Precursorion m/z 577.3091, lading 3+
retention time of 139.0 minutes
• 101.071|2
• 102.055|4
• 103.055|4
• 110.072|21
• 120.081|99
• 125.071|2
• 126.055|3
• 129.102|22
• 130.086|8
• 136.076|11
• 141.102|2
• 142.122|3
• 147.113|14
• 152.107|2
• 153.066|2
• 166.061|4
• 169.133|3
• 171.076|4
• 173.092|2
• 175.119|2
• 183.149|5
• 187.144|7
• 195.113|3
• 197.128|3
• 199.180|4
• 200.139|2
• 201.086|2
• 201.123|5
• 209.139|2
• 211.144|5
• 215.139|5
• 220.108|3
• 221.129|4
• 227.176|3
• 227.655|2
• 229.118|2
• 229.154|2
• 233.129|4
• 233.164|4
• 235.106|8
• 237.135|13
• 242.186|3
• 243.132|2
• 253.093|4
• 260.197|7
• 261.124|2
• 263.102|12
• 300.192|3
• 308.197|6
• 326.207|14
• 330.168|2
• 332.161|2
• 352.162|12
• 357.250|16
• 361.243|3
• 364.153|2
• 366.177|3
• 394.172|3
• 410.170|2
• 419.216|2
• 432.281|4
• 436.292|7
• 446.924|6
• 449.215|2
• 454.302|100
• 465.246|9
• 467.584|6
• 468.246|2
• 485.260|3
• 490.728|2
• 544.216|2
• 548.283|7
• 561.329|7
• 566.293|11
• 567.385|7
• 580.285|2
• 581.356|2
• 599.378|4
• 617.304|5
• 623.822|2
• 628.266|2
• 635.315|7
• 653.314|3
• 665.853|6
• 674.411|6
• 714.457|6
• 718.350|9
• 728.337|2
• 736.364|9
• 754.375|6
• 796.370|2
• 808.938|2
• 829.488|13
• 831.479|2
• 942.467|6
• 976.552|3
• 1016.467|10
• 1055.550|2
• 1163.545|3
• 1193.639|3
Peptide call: VHDLTSTFDFIPPLK (prob. 99%)
Modifications: none | Calculated monoisotopic mass: 1728.9087 Da | Backbone bonds with an ion: 12 of 14
Explained peaks:
147.113 → y1
260.197 → y2
357.250 → y3
454.302 → y4
227.655 → y4++
567.385 → y5
714.457 → y6
829.488 → y7
976.552 → y8
237.135 → b2
352.162 → b3
465.246 → b4
233.129 → b4++
566.293 → b5
754.375 → b7
1016.467 → b9
1163.545 → b10
129.102 → y1-H2O
130.086 → y1-NH3
242.186 → y2-H2O
436.292 → y4-H2O
548.283 → b5-H2O
635.315 → b6-H2O
736.364 → b7-H2O
209.139 → a2
183.149 → int IP-CO
187.144 → int LT-CO
195.113 → int PP
197.128 → int LT-H2O
201.123 → int DL-CO
211.144 → int IP
215.139 → int LT
229.118 → int DL
235.106 → int FD-CO
253.093 → int HD
263.102 → int FD
308.197 → int IPP
330.168 → int DLT
364.153 → int TFD
366.177 → int HDL
410.170 → int FDF
110.072 → imm. H
120.081 → imm. F

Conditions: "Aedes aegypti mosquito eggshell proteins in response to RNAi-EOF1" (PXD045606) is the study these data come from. Taxon: Aedes aegypti aegypti. Aedes aegypti females were injected with dsRNA against eggshell organizing factor 1 (EOF1) or a firefly luciferase control, then blood fed. Eggshells from mature follicles were isolated and their proteins compared by proteomics to find proteins changed by EOF1 knockdown. Sample details: material: eggshell from mature ovarian follicles; extract: 6 M guanidine hydrochloride extraction, gel band; time: 4 days after blood meal. The digesting enzyme was trypsin. Run on Q Exactive Plus.